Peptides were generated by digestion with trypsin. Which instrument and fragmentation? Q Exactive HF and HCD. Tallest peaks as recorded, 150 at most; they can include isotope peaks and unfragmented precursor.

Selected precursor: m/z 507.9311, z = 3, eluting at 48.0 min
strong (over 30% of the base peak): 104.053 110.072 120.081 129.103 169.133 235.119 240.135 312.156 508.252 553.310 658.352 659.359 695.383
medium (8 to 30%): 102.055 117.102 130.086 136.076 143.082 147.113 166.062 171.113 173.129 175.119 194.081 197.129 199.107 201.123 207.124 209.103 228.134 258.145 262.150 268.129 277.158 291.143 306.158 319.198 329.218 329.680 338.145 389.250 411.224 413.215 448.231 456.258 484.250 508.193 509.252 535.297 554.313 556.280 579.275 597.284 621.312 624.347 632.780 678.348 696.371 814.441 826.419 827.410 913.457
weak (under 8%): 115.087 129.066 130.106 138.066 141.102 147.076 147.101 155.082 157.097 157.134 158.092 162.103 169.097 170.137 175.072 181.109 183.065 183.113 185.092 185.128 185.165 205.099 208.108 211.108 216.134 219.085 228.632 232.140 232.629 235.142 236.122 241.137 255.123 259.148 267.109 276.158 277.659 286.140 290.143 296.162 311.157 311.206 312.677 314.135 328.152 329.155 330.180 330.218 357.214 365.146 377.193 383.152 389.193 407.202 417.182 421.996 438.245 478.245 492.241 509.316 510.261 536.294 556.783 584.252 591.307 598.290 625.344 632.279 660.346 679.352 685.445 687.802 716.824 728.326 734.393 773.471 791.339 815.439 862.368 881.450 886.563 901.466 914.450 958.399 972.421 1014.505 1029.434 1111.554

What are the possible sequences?
- VPVDPTSMAAPHATK [secure, 99%]

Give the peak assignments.
ion	m/z
y5	553.310
H immonium	110.072
M immonium	104.053
y1-H2O	129.103
a2	169.133
internal-AAP	240.135
y7	695.383
internal-PVD	312.156
b2	197.129
y6	624.347
y1	147.113
y5++	277.158
y5 isotope	554.313
b4	411.224
y3	319.198
y4	456.258
y9	913.457
y1-NH3	130.086
internal-PVDPTS	597.284
internal-APH	306.158
b7-H2O	678.348
y5-H2O	535.297
y11++	556.280
y8	826.419
internal-PTS-H2O	268.129
y9-H2O++	448.231
internal-PHAT	407.202
internal-AAPH	377.193
y10	1014.505
y11	1111.554
y4++	228.632
y5++ isotope	277.659
y1-H2O isotope	130.106
y4-H2O	438.245
b7-H2O isotope	679.352
y6++	312.677
internal-PTS	286.140
internal-PTSM	417.182
y11++ isotope	556.783
internal-DPT	314.135
internal-AAP isotope	241.137
internal-PVDPTS isotope	598.290
a2 isotope	170.137

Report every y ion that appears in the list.
y1, y3, y4, y5, y6, y7, y8, y9, y10 and y11.